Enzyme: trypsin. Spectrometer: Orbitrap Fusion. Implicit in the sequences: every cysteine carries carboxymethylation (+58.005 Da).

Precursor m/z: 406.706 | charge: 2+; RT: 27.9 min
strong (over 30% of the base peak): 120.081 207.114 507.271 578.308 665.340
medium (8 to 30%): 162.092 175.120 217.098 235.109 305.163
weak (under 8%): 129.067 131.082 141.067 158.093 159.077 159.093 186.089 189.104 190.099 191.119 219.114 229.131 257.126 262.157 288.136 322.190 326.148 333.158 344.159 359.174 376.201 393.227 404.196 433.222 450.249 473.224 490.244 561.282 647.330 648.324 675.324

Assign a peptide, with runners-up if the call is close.
FSAGGAFR [0.99]

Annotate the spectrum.
120.081,imm F
578.308,y6
665.340,y7
507.271,y5
207.114,a2
217.098,b2-H2O
175.120,y1
305.163,y2-NH3
235.109,b2
450.249,y4
131.082,SA-CO internal
376.201,y3-NH3
647.330,y7-H2O
158.093,y1-NH3
490.244,y5-NH3
288.136,b3-H2O
257.126,AGGA internal
186.089,AGG internal
561.282,y6-NH3
322.190,y2
159.077,SA internal
393.227,y3
433.222,y4-NH3
141.067,SA-H2O internal
333.158,GGAF internal
191.119,AF-CO internal
219.114,AF internal
129.067,AG internal

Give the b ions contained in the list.
b2.

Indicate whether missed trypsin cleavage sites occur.
No missed sites.

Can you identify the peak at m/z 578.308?
Ion y6 is the peak at m/z 578.308: the last 6 residues (AGGAFR), charge 1+.

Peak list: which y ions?
y1, y2, y3, y4, y5, y6 and y7.